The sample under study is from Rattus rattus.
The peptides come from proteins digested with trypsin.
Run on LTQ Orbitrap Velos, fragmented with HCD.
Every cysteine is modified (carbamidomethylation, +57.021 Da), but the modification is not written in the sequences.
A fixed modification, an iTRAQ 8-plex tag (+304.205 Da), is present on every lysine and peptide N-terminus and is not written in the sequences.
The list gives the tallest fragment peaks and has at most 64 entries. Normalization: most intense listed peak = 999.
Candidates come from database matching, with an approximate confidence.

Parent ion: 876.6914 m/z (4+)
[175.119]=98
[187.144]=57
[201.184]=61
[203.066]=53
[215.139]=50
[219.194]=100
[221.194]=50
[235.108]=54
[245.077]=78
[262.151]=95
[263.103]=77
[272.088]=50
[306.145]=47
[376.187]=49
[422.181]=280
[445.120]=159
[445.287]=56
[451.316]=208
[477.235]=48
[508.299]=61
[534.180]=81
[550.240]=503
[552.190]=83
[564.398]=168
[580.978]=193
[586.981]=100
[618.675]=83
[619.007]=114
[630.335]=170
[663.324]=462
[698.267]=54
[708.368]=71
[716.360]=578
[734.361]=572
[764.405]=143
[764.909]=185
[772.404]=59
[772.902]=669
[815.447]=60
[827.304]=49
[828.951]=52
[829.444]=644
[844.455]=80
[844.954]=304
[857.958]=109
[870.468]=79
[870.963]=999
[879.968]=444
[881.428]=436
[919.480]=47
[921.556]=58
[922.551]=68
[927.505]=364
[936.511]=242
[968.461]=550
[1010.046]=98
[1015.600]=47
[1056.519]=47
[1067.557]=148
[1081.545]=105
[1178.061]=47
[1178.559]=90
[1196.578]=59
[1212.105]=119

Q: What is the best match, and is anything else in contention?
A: YKDEDGDLITIFDSSDLSFAIQCSR
Est. probability: 0.99

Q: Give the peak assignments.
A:
175.12  y1
187.14  int. IT-CO
203.07  int. DS
215.14  int. IT
235.11  int. SF
245.08  int. DE
262.15  y2
263.10  int. FD
306.15  int. SFA
376.19  int. IFD
422.18  y3
477.24  int. TIFD
508.30  b3++
550.24  y4
630.34  b5++
663.32  y5
716.36  b7++
734.36  y6
772.90  b8++
829.44  b9++
870.96  b10-H2O++
879.97  b10++
881.43  y7
927.51  b11-H2O++
936.51  b11++
968.46  y8
1010.05  b12++
1015.60  b3
1067.56  b13++
1081.55  y9
1178.56  y10-H2O
1196.58  y10
1212.11  b16++

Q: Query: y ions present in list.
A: y1, y2, y3, y4, y5, y6, y7, y8, y9 and y10.

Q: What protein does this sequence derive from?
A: RCG52996, isoform CRA_a (Tfg, Q6AYR1, Rattus norvegicus), residues 58 to 82.

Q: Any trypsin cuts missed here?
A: The number of missed sites is 1: after K2.

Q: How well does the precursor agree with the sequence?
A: Calculated m/z 876.6920 implies an error of -0.6 ppm.